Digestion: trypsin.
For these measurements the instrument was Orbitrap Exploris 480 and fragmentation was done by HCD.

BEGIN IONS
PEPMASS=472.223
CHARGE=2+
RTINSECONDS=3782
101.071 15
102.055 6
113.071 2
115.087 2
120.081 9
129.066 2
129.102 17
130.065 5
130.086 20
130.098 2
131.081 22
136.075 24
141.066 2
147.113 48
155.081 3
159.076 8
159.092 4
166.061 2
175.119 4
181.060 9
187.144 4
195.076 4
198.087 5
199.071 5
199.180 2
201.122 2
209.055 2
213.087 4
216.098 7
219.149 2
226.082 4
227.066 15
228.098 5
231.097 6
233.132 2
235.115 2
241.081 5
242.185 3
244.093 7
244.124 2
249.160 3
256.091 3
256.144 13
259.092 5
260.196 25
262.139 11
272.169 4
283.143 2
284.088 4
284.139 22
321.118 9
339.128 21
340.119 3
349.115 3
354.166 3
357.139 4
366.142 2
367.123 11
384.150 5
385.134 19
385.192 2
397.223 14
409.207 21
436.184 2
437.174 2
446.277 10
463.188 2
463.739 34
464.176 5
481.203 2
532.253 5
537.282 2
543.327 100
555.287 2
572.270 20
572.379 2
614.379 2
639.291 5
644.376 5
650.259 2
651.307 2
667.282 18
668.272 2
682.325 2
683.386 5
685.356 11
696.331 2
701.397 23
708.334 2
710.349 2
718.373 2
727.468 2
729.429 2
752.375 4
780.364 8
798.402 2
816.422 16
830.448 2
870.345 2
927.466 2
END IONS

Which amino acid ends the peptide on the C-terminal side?
The residue is lysine (K).

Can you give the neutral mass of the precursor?
The calculation (m/z − 1.00728) × 2 returns 942.431 Da.

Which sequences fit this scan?
- EELYFDK [99%]

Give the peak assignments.
147.113,y1
262.139,y2
409.207,y3
572.270,y4
685.356,y5
259.092,b2
129.102,y1-H2O
130.086,y1-NH3
241.081,b2-H2O
354.166,b3-H2O
102.055,a1
231.097,a2
120.081,F immonium
136.075,Y immonium
Further peaks fit a co-eluting peptide: QDGTPWLK [z=2] - b2 244.093, y2 260.196, y3 446.277, y4 543.327, y5 644.376, y6 701.397, y7 816.422